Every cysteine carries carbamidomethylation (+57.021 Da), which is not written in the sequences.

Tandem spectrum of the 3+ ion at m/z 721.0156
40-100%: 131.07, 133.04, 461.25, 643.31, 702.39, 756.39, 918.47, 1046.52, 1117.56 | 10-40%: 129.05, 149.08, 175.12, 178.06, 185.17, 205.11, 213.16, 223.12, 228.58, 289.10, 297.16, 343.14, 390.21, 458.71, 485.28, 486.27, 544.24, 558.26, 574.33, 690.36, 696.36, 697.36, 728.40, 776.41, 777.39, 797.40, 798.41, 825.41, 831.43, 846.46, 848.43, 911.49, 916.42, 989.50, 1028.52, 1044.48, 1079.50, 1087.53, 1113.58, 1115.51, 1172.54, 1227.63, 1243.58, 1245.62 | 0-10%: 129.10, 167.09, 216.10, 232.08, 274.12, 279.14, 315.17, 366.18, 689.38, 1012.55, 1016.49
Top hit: EREEVLCQAGASEQLASQR - 99%
Error: +0.9 ppm; Backbone bonds with an ion: 14 of 18; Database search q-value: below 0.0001; From protein: Ninein (NIN, Q8N4C6); Protein's organism: Homo sapiens; Order not fixed by the main ion series: E1-E4, S17-Q18
Interpreted peaks:
* 133.04 = immonium C(cam)
* 175.12 = y1+
* 185.17 = internal VL-CO
* 213.16 = internal VL
* 216.10 = internal SQ
* 274.12 = internal LC
* 289.10 = internal CQ
* 390.21 = y3+
* 458.71 = b7++
* 461.25 = y4+
* 544.24 = b4+
* 558.26 = b9++
* 574.33 = y5+
* 643.31 = b5+
* 702.39 = y6+
* 728.40 = a6+
* 756.39 = b6+
* 831.43 = y7+
* 916.42 = b7+
* 918.47 = y8+
* 989.50 = y9+
* 1016.49 = a8+
* 1028.52 = y10-H2O+
* 1044.48 = b8+
* 1046.52 = y10+
* 1087.53 = a9+
* 1115.51 = b9+
* 1117.56 = y11+
* 1172.54 = b10+
* 1243.58 = b11+
* 1245.62 = y12+

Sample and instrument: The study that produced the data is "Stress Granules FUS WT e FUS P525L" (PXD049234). Derived from Homo sapiens. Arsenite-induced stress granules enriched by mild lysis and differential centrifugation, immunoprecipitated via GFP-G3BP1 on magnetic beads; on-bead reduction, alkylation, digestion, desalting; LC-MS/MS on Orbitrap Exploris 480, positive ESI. Experimental condition: material: stress granule immunoprecipitate; genotype: FUS P525L; treatment: anti-GFP pull-down (GFP-G3BP1); stress: sodium arsenite 0.5 mM. Enzyme used for proteolysis: trypsin. How were the spectra acquired? On Orbitrap Exploris 480, using HCD.